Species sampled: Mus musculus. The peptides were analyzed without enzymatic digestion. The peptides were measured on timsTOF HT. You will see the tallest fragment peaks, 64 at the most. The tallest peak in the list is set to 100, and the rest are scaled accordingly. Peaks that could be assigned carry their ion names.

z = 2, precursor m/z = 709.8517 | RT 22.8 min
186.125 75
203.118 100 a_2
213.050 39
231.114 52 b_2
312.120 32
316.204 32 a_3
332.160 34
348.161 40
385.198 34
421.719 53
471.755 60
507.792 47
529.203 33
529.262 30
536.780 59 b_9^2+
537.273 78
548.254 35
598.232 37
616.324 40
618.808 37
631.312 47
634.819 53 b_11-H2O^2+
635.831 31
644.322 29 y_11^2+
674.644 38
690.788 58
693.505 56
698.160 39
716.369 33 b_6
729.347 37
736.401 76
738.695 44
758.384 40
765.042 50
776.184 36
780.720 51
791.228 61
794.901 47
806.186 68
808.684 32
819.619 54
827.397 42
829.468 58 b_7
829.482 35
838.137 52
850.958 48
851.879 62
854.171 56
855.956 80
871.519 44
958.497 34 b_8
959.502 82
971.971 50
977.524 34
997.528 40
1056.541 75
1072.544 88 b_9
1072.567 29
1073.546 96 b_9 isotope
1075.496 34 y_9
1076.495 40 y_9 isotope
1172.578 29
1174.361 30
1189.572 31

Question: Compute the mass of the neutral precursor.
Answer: Result 1417.689 Da; calc: (m/z − 1.00728) × 2.

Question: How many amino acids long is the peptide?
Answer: A total of 12 residues.

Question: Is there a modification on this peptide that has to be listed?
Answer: No.

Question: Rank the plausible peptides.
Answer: MVITDRIENVDN - confident

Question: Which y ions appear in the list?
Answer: y9 and y11.

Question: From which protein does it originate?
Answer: Integral membrane protein 2B (Itm2b, O89051), residues 203 to 214.

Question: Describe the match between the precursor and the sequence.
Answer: Taking 709.8508 as the calculated m/z, the error equals +1.2 ppm.